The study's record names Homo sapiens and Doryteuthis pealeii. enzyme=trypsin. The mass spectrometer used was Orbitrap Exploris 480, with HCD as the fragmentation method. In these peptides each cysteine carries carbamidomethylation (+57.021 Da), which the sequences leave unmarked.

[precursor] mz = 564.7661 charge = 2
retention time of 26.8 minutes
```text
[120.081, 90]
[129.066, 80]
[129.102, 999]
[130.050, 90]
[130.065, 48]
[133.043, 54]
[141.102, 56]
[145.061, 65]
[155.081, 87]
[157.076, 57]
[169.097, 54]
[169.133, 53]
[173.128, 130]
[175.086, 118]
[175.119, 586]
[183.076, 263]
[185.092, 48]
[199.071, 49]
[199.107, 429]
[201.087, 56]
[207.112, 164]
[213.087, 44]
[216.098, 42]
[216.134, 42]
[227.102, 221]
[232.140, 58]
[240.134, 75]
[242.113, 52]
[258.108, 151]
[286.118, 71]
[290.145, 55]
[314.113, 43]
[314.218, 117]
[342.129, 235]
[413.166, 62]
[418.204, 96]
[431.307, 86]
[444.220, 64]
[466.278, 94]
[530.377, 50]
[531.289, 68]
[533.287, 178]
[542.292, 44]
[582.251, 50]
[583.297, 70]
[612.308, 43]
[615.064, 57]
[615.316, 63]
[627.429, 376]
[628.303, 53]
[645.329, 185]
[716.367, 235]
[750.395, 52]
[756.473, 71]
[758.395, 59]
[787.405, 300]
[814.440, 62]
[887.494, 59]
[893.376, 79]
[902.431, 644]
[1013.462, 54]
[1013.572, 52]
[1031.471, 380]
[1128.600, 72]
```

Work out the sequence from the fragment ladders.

The precursor at m/z 564.7661 with charge 2+ has a neutral mass of 1127.518 Da.

y series, read from the C-terminus, starting from water plus a proton (19.018):
y1 175.119: +156.101 = R
y2 290.145: +115.026 = D
y3 418.204: +128.059 = Q
y4 531.289: +113.085 = L/I
y5 645.329: +114.040 = N
y6 716.367: +71.038 = A
y7 787.405: +71.038 = A
y8 902.431: +115.026 = D
y9 1031.471: +129.040 = E
MH+ exceeds the last y ion by 97.05, corresponding to P

b-ion series, N-terminus onward, starting at 1.007 (a proton):
b2 227.102: +226.095 = a gap (could be E + P, in either order)
b3 342.129: +115.027 = D
b4 413.166: +71.037 = A

Result: PEDAANIQDR, 1127.521 Da (calculated). These steps cannot tell L from I.

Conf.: almost certain, 99%
Fragment assignments: 175.119 (y1 +R) | 290.145 (y2 +D) | 418.204 (y3 +Q) | 531.289 (y4 +I) | 645.329 (y5 +N) | 716.367 (y6 +A) | 787.405 (y7 +A) | 902.431 (y8 +D) | 1031.471 (y9 +E) | 227.102 (b2 +PE) | 342.129 (b3 +D) | 413.166 (b4 +A) | 628.303 (y5-NH3) | 1013.462 (y9-H2O) | 199.107 (a2) | 258.108 (int DAA)